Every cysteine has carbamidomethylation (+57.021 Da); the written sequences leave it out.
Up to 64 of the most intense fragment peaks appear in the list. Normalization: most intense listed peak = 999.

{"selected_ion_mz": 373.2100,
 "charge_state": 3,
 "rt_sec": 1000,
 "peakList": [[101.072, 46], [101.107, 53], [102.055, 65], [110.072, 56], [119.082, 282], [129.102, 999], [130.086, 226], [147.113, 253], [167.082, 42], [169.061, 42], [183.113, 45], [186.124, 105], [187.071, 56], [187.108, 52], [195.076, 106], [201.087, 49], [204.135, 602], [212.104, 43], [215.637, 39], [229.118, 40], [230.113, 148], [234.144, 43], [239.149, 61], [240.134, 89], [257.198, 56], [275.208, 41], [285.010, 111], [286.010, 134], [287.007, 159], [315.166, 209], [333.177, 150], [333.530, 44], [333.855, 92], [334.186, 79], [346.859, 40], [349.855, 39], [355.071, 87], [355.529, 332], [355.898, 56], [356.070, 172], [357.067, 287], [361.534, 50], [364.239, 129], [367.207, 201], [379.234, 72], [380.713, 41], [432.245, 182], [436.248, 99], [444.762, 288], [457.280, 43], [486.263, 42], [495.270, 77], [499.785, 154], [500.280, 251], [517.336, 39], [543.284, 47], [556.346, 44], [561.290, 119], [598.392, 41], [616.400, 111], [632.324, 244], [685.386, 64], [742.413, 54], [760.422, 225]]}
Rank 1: TQKKAEVEGK [0.90]
Formula: C47H84N14O17; Theoretical neutral mass: 1116.6139 Da; Cleavages seen: 8 of 9; Precursor neutral mass: 1116.608 Da
Annotated peaks: [(147.113, "y(1)"), (204.135, "y(2)"), (333.177, "y(3)"), (432.245, "y(4)"), (561.290, "y(5)"), (632.324, "y(6)"), (760.422, "y(7)"), (380.713, "y(7)^2"), (444.762, "y(8)^2"), (230.113, "b(2)"), (486.263, "b(9)^2"), (129.102, "y(1)-H2O"), (130.086, "y(1)-NH3"), (186.124, "y(2)-H2O"), (187.108, "y(2)-NH3"), (315.166, "y(3)-H2O"), (543.284, "y(5)-H2O"), (742.413, "y(7)-H2O"), (436.248, "y(8)-NH3^2"), (499.785, "y(9)-H2O^2"), (500.280, "y(9)-NH3^2"), (212.104, "b(2)-H2O"), (367.207, "parent-H2O^3"), (169.061, "EG-H2O internal"), (187.071, "EG internal"), (201.087, "AE internal"), (229.118, "EV internal"), (257.198, "KK internal"), (457.280, "KKAE internal"), (101.072, "imm Q"), (101.107, "imm K"), (102.055, "imm E")]

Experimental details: Sampled organism(s): Homo sapiens. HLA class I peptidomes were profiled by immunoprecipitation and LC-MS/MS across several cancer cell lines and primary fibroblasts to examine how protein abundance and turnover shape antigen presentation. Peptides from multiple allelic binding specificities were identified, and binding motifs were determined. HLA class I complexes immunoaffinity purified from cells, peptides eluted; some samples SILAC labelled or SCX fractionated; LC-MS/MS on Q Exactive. Conditions of this sample: strain: HCC1143; material: cells; extract: HLA class I bound peptides (immunoprecipitation); method: Q Exactive. Fragmentation | HCD.